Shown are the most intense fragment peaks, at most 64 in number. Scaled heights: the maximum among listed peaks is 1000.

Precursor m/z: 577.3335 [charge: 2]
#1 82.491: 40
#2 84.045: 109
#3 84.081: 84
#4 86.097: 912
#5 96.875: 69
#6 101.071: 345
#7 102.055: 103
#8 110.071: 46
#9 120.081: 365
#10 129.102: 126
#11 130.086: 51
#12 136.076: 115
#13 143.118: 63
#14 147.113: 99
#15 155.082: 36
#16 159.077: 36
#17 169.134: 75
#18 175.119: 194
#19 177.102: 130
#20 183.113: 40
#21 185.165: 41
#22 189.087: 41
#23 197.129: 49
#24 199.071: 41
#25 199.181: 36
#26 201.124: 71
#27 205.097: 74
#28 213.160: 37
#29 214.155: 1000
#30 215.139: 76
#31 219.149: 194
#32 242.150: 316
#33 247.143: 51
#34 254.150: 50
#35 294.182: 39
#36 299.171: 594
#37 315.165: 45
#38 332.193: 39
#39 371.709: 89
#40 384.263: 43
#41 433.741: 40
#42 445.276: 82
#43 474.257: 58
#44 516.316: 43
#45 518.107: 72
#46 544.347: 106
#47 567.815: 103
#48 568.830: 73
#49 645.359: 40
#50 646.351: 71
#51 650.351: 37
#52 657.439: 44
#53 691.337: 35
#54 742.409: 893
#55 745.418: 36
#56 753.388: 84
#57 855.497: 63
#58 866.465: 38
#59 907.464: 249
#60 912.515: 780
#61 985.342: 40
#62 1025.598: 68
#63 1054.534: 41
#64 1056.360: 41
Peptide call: [+57.0215]-ALGLPEEIVR
Confidence in the match: 80%
Other contenders: other (prob. 20%)
Measured neutral mass: 1152.652 Da
Identified fragments:
mz,ion
214.155,a2
86.097,Imm-L/I
742.409,y6
912.515,y8
299.171,b3
101.071,a1
242.150,b2
175.119,y1
84.045,Imm-E-H2O
102.055,Imm-E
371.709,y6++
1025.598,y9
855.497,y7
516.316,y4
185.165,int. IV-CO
645.359,y5
213.160,int. IV

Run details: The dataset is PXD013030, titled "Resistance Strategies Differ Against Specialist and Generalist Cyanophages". Experimental condition: organism: Synechococcus; treatment: cyanophage infection. Protein cleavage by trypsin. Tandem mass spectra were obtained on Q Exactive by means of HCD fragmentation.